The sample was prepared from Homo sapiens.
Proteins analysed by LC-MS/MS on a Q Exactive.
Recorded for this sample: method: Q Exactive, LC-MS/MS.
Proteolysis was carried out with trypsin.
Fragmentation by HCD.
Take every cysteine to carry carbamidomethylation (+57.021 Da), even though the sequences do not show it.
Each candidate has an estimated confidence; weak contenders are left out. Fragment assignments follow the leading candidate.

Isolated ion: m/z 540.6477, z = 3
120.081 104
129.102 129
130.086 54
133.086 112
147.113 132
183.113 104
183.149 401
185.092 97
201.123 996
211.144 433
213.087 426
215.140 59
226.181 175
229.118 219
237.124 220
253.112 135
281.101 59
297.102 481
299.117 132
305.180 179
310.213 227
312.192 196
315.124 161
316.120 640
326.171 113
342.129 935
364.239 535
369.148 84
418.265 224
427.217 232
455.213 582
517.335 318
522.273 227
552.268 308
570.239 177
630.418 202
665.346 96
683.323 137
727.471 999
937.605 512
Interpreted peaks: 727.471 is y7, 201.123 is a2, 342.129 is internal PDE, 455.213 is internal LPDE, 364.239 is y7^2, 937.605 is y9, 211.144 is internal LP, 213.087 is internal PD, 183.149 is internal LP-CO, 517.335 is y5, 552.268 is internal PDEIP, 310.213 is internal PLV, 418.265 is y4, 229.118 is b2, 630.418 is y6, 305.180 is y3, 570.239 is b5, 683.323 is b6, 147.113 is y1, 129.102 is y1-H2O, 326.171 is b3, 185.092 is internal PD-CO, 665.346 is internal PDEIPL, 130.086 is y1-NH3
Ranked matches: {"DLPDEIPLPLVIGTK": "99%"}
Molecular formula: C75H126N16O23; Theoretical neutral mass: 1618.9182 Da; Error: +1.9 ppm; Bond coverage: 10 of 14; Taxon: Homo sapiens